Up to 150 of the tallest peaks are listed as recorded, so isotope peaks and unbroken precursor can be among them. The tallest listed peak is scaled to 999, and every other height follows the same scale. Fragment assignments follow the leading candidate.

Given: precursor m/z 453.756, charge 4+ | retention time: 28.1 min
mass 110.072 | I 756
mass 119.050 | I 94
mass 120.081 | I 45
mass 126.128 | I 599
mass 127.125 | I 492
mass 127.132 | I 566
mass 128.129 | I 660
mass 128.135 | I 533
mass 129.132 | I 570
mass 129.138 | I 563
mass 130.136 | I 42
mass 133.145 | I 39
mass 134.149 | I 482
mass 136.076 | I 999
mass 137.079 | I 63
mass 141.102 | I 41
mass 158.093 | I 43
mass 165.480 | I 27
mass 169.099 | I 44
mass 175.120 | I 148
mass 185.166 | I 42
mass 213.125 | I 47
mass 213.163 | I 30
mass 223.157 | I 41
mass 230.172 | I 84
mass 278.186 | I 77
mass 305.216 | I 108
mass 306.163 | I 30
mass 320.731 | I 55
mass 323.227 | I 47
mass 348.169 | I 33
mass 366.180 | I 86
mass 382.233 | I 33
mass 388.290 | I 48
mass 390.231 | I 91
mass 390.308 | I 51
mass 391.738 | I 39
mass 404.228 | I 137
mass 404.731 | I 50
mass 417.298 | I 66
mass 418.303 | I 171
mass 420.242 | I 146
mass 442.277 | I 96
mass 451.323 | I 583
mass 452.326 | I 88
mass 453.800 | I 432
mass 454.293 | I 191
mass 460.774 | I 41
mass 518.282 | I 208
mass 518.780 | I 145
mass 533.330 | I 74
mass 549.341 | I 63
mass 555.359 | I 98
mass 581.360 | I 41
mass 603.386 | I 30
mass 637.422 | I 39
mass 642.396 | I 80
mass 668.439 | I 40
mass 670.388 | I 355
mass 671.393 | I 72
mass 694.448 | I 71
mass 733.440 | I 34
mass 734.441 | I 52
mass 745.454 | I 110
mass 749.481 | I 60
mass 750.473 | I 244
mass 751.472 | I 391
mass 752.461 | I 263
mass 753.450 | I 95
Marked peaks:
- 451.323: y1 +K(tmtpro)
- 420.242: b1 +(tmtpro)-D
- 533.330: b2 +I
- 670.388: b3 +H
- 404.228: b4(2+) +H
- 460.774: b5(2+) +I
- 518.282: b6(2+) +D
- 642.396: a3
- 366.180: int. HID
- 110.072: imm H
- 136.076: imm Y
- 305.216: tag ion
- 126.128: reporter
- 127.125: reporter
- 127.132: reporter
- 128.129: reporter
- 128.135: reporter
- 129.132: reporter
- 129.138: reporter
- 130.136: reporter
- 133.145: reporter
- 134.149: reporter
- 137.079: imm Y iso1
- 404.731: b4(2+) iso1
- 452.326: y1 iso1
- 518.780: b6(2+) iso1
- 671.393: b3 iso1
Putative IDs:
1. (tmtpro)-DIHHIDYYK(tmtpro): very high, 99%
Modified residues: a TMTpro tag on the N-terminus and a TMTpro tag on K9 | Elemental formula: C72[13C]14H128N16[15N]4O22 | Explained intensity: 69% | Protein: Fibroblast growth factor receptor 1 (Fgfr1, P16092) | Position in protein: 647-655 | Species: Mus musculus | Order taken from the database: none

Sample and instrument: Sample origin: Mus musculus. Sample details: material: medial prefrontal cortex. Digested with trypsin. Mass spectrometer: Orbitrap Fusion Lumos.